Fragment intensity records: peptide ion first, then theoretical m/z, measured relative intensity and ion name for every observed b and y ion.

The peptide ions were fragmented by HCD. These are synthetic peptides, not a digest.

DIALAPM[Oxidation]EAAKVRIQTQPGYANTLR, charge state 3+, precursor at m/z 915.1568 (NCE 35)
175.119|17 (y1)
229.118|49 (b2)
288.203|3 (y2)
300.155|100 (b3)
413.239|19 (b4)
446.238|3 (y8++)
484.277|3 (b5)
574.331|2 (y5)
759.413|3 (y13++)
794.416|2 (y7)
808.947|6 (y14++)
872.995|6 (y15++)
891.468|12 (y8)
908.513|13 (y16++)
944.032|14 (y17++)
1008.553|12 (y18++)
1019.527|1 (y9)
1082.071|4 (y19++)
1120.575|2 (y10)
1130.597|23 (y20++)
1166.115|7 (y21++)
1222.658|2 (y22++)
1248.633|1 (y11)

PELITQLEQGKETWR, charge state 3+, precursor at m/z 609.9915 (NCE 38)
175.119|19 (y1)
227.103|100 (b2)
340.187|50 (b3)
361.198|10 (y2)
388.706|2 (y6++)
452.735|2 (y7++)
453.271|10 (b4)
462.246|24 (y3)
517.257|3 (y8++)
554.318|3 (b5)
573.799|10 (y9++)
591.289|27 (y4)
637.828|4 (y10++)
682.377|7 (b6)
688.352|18 (y11++)
719.383|10 (y5)
744.894|5 (y12++)
776.405|49 (y6)
795.461|2 (b7)
801.436|4 (y13++)
865.957|2 (y14++)
904.464|38 (y7)
1033.506|47 (y8)
1146.590|34 (y9)
1274.649|9 (y10)
1375.696|17 (y11)
1488.781|2 (y12)

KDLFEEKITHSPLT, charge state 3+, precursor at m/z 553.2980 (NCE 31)
120.066|85 (y1)
233.150|10 (y2)
244.129|16 (b2)
330.202|48 (y3)
357.213|12 (b3)
417.234|14 (y4)
448.764|3 (y8++)
502.277|8 (b8++)
504.282|79 (b4)
513.285|10 (y9++)
554.293|4 (y5)
577.806|5 (y10++)
621.330|29 (b10++)
633.324|29 (b5)
651.340|7 (y11++)
655.341|11 (y6)
664.846|100 (b11++)
707.882|10 (y12++)
713.372|23 (b12++)
762.367|16 (b6)
765.396|21 (y13++)
768.425|8 (y7)
769.914|44 (b13++)
890.462|10 (b7)

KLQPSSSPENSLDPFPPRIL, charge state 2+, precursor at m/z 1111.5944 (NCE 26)
242.186|2 (b2)
370.245|32 (b3)
498.340|2 (y4)
554.330|2 (b5)
595.393|18 (y5)
641.362|3 (b6)
728.394|11 (b7)
742.461|1 (y6)
747.901|1 (y13++)
839.514|100 (y7)
926.976|16 (y17++)
954.541|7 (y8)
989.505|1 (b18++)
991.005|10 (y18++)
1046.047|7 (b19++)
1047.547|3 (y19++)
1067.625|1 (y9)
1154.657|3 (y10)
1268.648|3 (b12)
1383.675|25 (b13)
1494.795|3 (y13)

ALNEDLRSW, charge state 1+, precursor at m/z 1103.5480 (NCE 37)
185.128|13 (b2)
205.097|6 (y1)
292.129|17 (y2)
299.171|19 (b3)
428.214|7 (b4)
448.230|10 (y3)
543.241|11 (b5)
561.314|100 (y4)
676.341|11 (y5)
812.426|13 (b7)
899.458|3 (b8)

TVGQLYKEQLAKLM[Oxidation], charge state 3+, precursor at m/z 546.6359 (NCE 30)
166.053|5 (y1)
201.123|31 (b2)
258.145|4 (b3)
279.137|12 (y2)
386.203|3 (b4)
407.232|8 (y3)
478.269|12 (y4)
488.778|8 (y8++)
499.287|2 (b5)
570.310|18 (y9++)
591.353|9 (y5)
626.852|17 (y10++)
690.881|6 (y11++)
719.392|100 (y12++)
768.926|4 (y13++)
848.455|11 (y7)
976.550|7 (y8)
1139.613|3 (y9)
1160.631|2 (b10)

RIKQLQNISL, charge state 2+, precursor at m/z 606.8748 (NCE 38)
132.102|31 (y1)
219.134|40 (y2)
270.192|39 (b2)
320.219|11 (b5++)
384.248|25 (b6++)
398.287|18 (b3)
441.269|57 (b7++)
497.811|14 (b8++)
526.346|48 (b4)
639.430|52 (b5)
767.489|69 (b6)
881.532|100 (b7)

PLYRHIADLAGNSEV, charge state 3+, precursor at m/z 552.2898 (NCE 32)
118.086|42 (y1)
211.144|8 (b2)
247.129|3 (y2)
390.729|9 (b6++)
426.248|10 (b7++)
483.761|100 (b8++)
530.309|5 (b4)
540.303|71 (b9++)
575.822|55 (b10++)
604.333|60 (b11++)
661.354|54 (b12++)
667.367|13 (b5)
704.870|37 (b13++)
769.392|7 (b14++)
780.452|13 (b6)
851.489|9 (b7)
966.516|19 (b8)
1079.600|9 (b9)
1150.637|9 (b10)
1207.658|6 (b11)
1321.701|1 (b12)

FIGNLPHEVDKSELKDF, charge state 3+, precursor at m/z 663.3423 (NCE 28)
166.086|11 (y1)
261.160|20 (b2)
281.113|3 (y2)
318.181|3 (b3)
409.208|6 (y3)
432.224|3 (b4)
522.292|3 (y4)
545.308|3 (b5)
651.335|1 (y5)
673.833|3 (y11++)
722.359|32 (y12++)
738.367|1 (y6)
778.901|5 (y13++)
790.409|2 (b14++)
835.923|4 (y14++)
864.434|100 (y15++)
866.462|3 (y7)
911.970|2 (b16++)
920.976|9 (y16++)
981.489|2 (y8)
1080.557|2 (y9)
1209.600|2 (y10)
1443.711|2 (y12)

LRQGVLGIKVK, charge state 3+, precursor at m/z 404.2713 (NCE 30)
147.113|11 (y1)
199.629|2 (b3++)
228.140|14 (b4++)
244.184|4 (y4++)
246.181|16 (y2)
270.192|9 (b2)
272.694|14 (y5++)
277.674|6 (b5++)
329.237|25 (y6++)
374.276|26 (y3)
455.272|75 (b4)
487.360|12 (y4)
532.851|4 (b10++)
544.382|88 (y5)
549.361|3 (y10++)
554.341|100 (b5)
657.466|28 (y6)
667.425|5 (b6)
724.446|7 (b7)
837.531|3 (b8)

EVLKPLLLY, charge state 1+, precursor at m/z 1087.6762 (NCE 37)
182.081|5 (y1)
229.118|100 (b2)
295.165|15 (y2)
342.202|8 (b3)
408.249|3 (y3)
470.297|4 (b4)
567.350|14 (b5)
618.386|12 (y5)
680.434|3 (b6)
746.481|5 (y6)

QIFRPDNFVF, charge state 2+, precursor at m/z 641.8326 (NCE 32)
166.086|93 (y1)
242.150|15 (b2)
265.155|22 (y2)
436.225|14 (b7++)
509.759|17 (b8++)
526.266|5 (y4)
545.319|6 (b4)
559.293|6 (b9++)
642.372|26 (b5)
757.399|18 (b6)
871.442|100 (b7)
894.447|9 (y7)
1018.510|98 (b8)
1041.515|39 (y8)
1117.579|17 (b9)